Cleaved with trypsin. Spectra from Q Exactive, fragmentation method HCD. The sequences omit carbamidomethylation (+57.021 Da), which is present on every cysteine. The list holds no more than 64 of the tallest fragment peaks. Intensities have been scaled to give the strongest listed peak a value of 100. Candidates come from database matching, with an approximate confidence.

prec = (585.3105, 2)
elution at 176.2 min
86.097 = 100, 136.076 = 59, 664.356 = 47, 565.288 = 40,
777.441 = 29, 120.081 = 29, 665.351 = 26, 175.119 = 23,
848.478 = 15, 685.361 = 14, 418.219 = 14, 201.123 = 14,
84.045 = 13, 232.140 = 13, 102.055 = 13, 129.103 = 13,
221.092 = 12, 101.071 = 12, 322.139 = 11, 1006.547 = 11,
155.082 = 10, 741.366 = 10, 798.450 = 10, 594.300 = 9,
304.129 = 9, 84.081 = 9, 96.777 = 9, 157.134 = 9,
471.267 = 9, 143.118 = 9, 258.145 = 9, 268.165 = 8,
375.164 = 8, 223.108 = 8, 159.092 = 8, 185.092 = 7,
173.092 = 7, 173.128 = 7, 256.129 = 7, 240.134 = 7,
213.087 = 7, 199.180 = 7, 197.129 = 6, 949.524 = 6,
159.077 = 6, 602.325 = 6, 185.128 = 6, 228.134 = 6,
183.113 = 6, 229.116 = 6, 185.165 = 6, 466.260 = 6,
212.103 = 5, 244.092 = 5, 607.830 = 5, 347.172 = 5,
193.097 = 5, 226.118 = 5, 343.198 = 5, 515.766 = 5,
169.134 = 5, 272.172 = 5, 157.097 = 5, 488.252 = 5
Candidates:
  YGTALVFWGR (confident)
Precursor error: +3.0 ppm
Bond coverage: 9 of 9
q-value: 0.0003
Measured neutral mass: 1168.606 Da
Residues the ladder does not order: none
Identified fragments: 86.097 -> immonium L/I, 136.076 -> immonium Y, 664.356 -> y5, 565.288 -> y4, 777.441 -> y6, 120.081 -> immonium F, 175.119 -> y1, 848.478 -> y7, 418.219 -> y3, 232.140 -> y2, 221.092 -> b2, 322.139 -> b3, 1006.547 -> y9, 155.082 -> internal TA-H2O, 304.129 -> b3-H2O, 157.134 -> internal AL-CO, 375.164 -> b4-H2O, 159.092 -> immonium W, 173.092 -> internal TA, 949.524 -> y8, 159.077 -> internal GT, 185.128 -> internal AL, 466.260 -> y8-H2O^2+, 193.097 -> a2, 343.198 -> internal GTAL, 488.252 -> b5-H2O